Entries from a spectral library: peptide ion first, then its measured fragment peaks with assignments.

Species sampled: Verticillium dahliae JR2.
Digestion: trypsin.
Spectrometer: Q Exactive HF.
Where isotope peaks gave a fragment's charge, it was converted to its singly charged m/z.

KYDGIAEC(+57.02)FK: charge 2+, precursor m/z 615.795
m/z:129.103 h:100 assignment:y1-H2O
m/z:939.429 h:46 assignment:y8
m/z:1102.491 h:29 assignment:y9
m/z:824.401 h:28 assignment:y7
m/z:654.291 h:28 assignment:y5
m/z:454.212 h:27 assignment:y3
m/z:120.081 h:22 assignment:immonium F
m/z:147.113 h:15 assignment:y1
m/z:247.144 h:14
m/z:294.181 h:13 assignment:y2
m/z:136.076 h:13 assignment:immonium Y
m/z:130.087 h:10 assignment:y1-NH3
m/z:583.254 h:9 assignment:y4
m/z:361.118 h:9 assignment:AEC(+57.02) internal
m/z:101.108 h:9 assignment:a1
m/z:110.072 h:8
m/z:133.043 h:8 assignment:immonium C(cam)
m/z:629.337 h:6
m/z:565.242 h:5 assignment:y4-H2O
m/z:157.097 h:5
m/z:175.120 h:4
m/z:742.413 h:4
m/z:292.167 h:4 assignment:b2
m/z:577.294 h:4 assignment:b5
m/z:101.072 h:4
m/z:1132.550 h:4
m/z:280.112 h:4
m/z:274.154 h:4 assignment:b2-H2O
m/z:407.193 h:3 assignment:b3
m/z:767.371 h:3 assignment:y6
m/z:921.480 h:3
m/z:275.139 h:3 assignment:b2-NH3
m/z:219.150 h:3
m/z:102.056 h:3 assignment:immonium E
m/z:421.205 h:3
m/z:201.086 h:3 assignment:AE internal
m/z:777.371 h:3 assignment:b7
m/z:549.302 h:3 assignment:a5
m/z:155.120 h:2
m/z:871.464 h:2
Confidence: 99%

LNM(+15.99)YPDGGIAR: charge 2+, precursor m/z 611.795
m/z:685.364 h:100 assignment:y7
m/z:848.428 h:31 assignment:y8
m/z:473.284 h:30 assignment:y5
m/z:355.068 h:22
m/z:86.097 h:21 assignment:immonium L/I
m/z:228.135 h:20 assignment:b2
m/z:375.171 h:18 assignment:b3
m/z:283.111 h:14 assignment:M(+15.99)Y-CO internal
m/z:129.102 h:10
m/z:175.121 h:10 assignment:y1
m/z:429.216 h:10
m/z:262.086 h:9 assignment:NM(+15.99) internal
m/z:136.076 h:8 assignment:immonium Y
m/z:130.086 h:8
m/z:110.072 h:7
m/z:931.456 h:7
m/z:588.308 h:7 assignment:y6
m/z:493.211 h:6
m/z:120.081 h:6
m/z:358.146 h:5 assignment:b3-NH3
m/z:995.461 h:5 assignment:y9
m/z:141.103 h:4
m/z:219.115 h:4
m/z:183.114 h:4
m/z:838.410 h:4
m/z:299.061 h:4
m/z:211.108 h:3 assignment:b2-NH3
m/z:229.119 h:3
m/z:311.171 h:2 assignment:b3-CH4SO
m/z:571.288 h:2 assignment:y6-NH3
m/z:1120.482 h:2
m/z:181.061 h:2
m/z:255.113 h:2
m/z:311.106 h:2 assignment:M(+15.99)Y internal
m/z:412.222 h:2
m/z:274.188 h:2
m/z:157.097 h:2
m/z:285.009 h:2
m/z:1056.475 h:2
m/z:245.059 h:2
Confidence: 99%

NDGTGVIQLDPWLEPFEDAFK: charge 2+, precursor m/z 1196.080
m/z:1378.666 h:100 assignment:y11
m/z:853.410 h:61 assignment:y7
m/z:982.452 h:18 assignment:y8
m/z:1493.707 h:15 assignment:y12
m/z:1606.757 h:13 assignment:y13
m/z:1494.689 h:10
m/z:1847.927 h:10 assignment:y15
m/z:544.236 h:9 assignment:b6
m/z:1734.818 h:8 assignment:y14
m/z:1717.785 h:8 assignment:y14-NH3
m/z:1095.517 h:7 assignment:y9
m/z:527.209 h:7 assignment:b6-NH3
m/z:516.241 h:7 assignment:a6
m/z:560.236 h:6 assignment:PFEDA internal
m/z:1848.897 h:6
m/z:242.149 h:6 assignment:IQ internal
m/z:509.198 h:6
m/z:489.196 h:4 assignment:PFED internal
m/z:964.444 h:4 assignment:y8-H2O
m/z:640.299 h:3 assignment:b7-NH3
m/z:427.156 h:3 assignment:b5-H2O
m/z:499.213 h:3
m/z:230.078 h:3 assignment:b2
m/z:445.170 h:3 assignment:b5
m/z:835.406 h:3 assignment:y7-H2O
m/z:1360.645 h:3 assignment:y11-H2O
m/z:1378.301 h:3
m/z:657.318 h:3 assignment:b7
m/z:410.132 h:3
m/z:639.307 h:2 assignment:b7-H2O
m/z:1719.781 h:2
m/z:428.141 h:2 assignment:b5-NH3
m/z:1735.865 h:2
m/z:287.097 h:2 assignment:b3
m/z:641.290 h:2
m/z:609.291 h:2 assignment:y5
m/z:2034.026 h:2
m/z:397.224 h:2 assignment:PWL internal
m/z:899.440 h:2
m/z:1096.541 h:2
Confidence: 99%

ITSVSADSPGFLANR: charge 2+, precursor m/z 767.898
m/z:1134.555 h:100 assignment:y11
m/z:861.459 h:73 assignment:y8
m/z:774.427 h:61 assignment:y7
m/z:976.487 h:46 assignment:y9
m/z:284.160 h:42 assignment:b3-H2O
m/z:1047.519 h:37 assignment:y10
m/z:1320.658 h:23 assignment:y13
m/z:266.150 h:21
m/z:215.139 h:17 assignment:b2
m/z:187.144 h:16 assignment:a2
m/z:159.113 h:16 assignment:SV-CO internal
m/z:197.128 h:15 assignment:b2-H2O
m/z:1233.613 h:13 assignment:y12
m/z:187.108 h:11 assignment:SV internal
m/z:360.200 h:10 assignment:y3
m/z:473.282 h:9 assignment:y4
m/z:383.230 h:9 assignment:b4-H2O
m/z:1321.646 h:9
m/z:1116.528 h:8 assignment:y11-H2O
m/z:270.144 h:7
m/z:677.371 h:6 assignment:y6
m/z:142.123 h:6
m/z:274.140 h:6 assignment:SVS internal
m/z:302.170 h:6 assignment:b3
m/z:357.178 h:6
m/z:175.119 h:6 assignment:y1
m/z:289.162 h:6 assignment:y2
m/z:373.243 h:5
m/z:355.234 h:5
m/z:274.104 h:5 assignment:SAD internal
m/z:256.130 h:5 assignment:SVS-H2O internal
m/z:1421.683 h:5 assignment:y14
m/z:159.076 h:3 assignment:SA internal
m/z:171.076 h:3
m/z:327.166 h:2
m/z:410.202 h:2
m/z:311.134 h:2
m/z:136.076 h:2
m/z:428.216 h:2
m/z:831.448 h:2
Confidence: 99%